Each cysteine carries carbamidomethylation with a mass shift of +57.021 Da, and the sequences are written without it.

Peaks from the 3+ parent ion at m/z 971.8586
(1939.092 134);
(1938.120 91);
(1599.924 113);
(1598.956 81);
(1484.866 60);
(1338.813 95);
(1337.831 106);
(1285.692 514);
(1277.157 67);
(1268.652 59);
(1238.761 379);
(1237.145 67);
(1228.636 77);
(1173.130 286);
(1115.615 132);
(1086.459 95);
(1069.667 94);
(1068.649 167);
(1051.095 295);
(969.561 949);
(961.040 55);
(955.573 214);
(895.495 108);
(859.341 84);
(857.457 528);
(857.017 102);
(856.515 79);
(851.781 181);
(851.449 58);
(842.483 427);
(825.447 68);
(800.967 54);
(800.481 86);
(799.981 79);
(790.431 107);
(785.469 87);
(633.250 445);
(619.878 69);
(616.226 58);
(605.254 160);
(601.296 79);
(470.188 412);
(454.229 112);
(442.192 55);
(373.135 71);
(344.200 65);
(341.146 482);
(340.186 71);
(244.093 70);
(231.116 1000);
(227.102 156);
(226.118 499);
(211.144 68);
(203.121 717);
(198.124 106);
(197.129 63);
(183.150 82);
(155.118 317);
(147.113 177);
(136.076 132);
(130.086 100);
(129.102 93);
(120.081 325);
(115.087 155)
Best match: VMIPQDEYPEINFVGLLIGPRGNTLK
Probability: 0.99
PTMs: none; Formula: C133H213N33O38S; Share of listed intensity explained: 84%; Precursor neutral mass: 2912.554 Da; Residues whose order the peaks leave open: V1-M2, P9-E10, N12-F13, G15-L16, P20-N23, T24-L25
Peak assignments: 231.12 is b2, 969.56 is y18^2, 203.12 is a2, 857.46 is y23^3, 1285.69 is y23^2, 226.12 is internal PQ, 341.15 is internal PQD, 633.25 is internal PQDEY, 842.48 is y8, 470.19 is internal PQDE, 1238.76 is y12, 120.08 is F immonium, 1051.10 is y19^2, 1173.13 is y21^2, 955.57 is y9, 147.11 is y1, 1068.65 is y10, 227.10 is internal PE, 136.08 is Y immonium, 1115.62 is y20^2, 454.23 is internal IPQD, 1337.83 is y13, 198.12 is internal PQ-CO, 857.02 is y16^2 13C, 130.09 is y1-NH3, 129.10 is y1-H2O, 1938.12 is y18, 785.47 is y7, 800.48 is y15^2 13C, 183.15 is internal IP-CO, 1598.96 is y15, 799.98 is y15^2, 601.30 is internal PEINF, 856.52 is y16^2, 1228.64 is y22-NH3^2, 340.19 is internal PEI, 373.14 is internal QDE, 244.09 is internal QD, 619.88 is y12^2, 211.14 is internal IP, 825.45 is y8-NH3, 1277.16 is b23^2, 1237.15 is y22^2, 344.20 is b3, 1268.65 is b23-NH3^2, 961.04 is y18-NH3^2

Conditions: The sample was sourced from Homo sapiens. The sample: method: Q Exactive, LC-MS/MS. The proteins underwent trypsin digestion. Ion dissociation was performed by HCD.